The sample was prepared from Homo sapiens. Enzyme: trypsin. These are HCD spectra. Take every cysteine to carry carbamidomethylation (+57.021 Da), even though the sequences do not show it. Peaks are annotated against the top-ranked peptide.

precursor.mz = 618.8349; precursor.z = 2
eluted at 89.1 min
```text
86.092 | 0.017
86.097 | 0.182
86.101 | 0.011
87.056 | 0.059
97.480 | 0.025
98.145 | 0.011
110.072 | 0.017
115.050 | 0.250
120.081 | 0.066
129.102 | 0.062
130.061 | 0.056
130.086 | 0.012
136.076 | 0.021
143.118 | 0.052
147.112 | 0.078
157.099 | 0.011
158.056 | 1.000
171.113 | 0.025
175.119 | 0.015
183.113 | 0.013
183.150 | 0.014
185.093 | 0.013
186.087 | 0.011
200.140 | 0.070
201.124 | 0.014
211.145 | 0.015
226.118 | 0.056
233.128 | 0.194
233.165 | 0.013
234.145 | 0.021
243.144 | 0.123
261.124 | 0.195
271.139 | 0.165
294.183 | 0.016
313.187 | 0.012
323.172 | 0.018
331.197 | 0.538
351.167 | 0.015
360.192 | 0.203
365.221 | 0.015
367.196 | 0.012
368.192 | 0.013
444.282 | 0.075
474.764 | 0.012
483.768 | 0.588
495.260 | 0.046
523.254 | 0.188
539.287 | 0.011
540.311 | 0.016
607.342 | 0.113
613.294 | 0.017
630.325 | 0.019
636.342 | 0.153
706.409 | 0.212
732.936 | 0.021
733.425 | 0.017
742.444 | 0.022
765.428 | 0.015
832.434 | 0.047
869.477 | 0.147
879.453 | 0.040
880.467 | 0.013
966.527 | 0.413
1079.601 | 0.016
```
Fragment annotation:
- 147.112: y1
- 234.145: y2
- 331.197: y3
- 444.282: y4
- 607.342: y5
- 706.409: y6
- 869.477: y7
- 966.527: y8
- 483.768: y8^2
- 540.311: y9^2
- 158.056: b1
- 271.139: b2
- 368.192: b3
- 630.325: b5
- 129.102: y1-H2O
- 130.086: y1-NH3
- 313.187: y3-H2O
- 474.764: y8-H2O^2
- 351.167: b3-NH3
- 613.294: b5-NH3
- 130.061: a1
- 243.144: a2
- 157.099: PS-CO internal
- 183.150: LP-CO internal
- 185.093: PS internal
- 211.145: LP internal
- 233.128: PY-CO internal
- 261.124: PY internal
- 360.192: PYV internal
- 523.254: PYVY internal
- 539.287: YVYI internal
- 636.342: PYVYI internal
- 86.097: imm L/I
- 87.056: imm N
- 136.076: imm Y
Best hit: (+43.01)-NLPYVYIPSK
Confidence: very high
Other contenders: n/a
Mods: carbamylation on the N-terminus
Elemental formula: C59H89N13O16
Theoretical neutral mass: 1235.6550 Da
Precursor error: +0.2 ppm
Explained intensity: 84%
Backbone bonds with an ion: 9 of 9
Measured neutral mass: 1235.655 Da
Order not fixed by the main ion series: none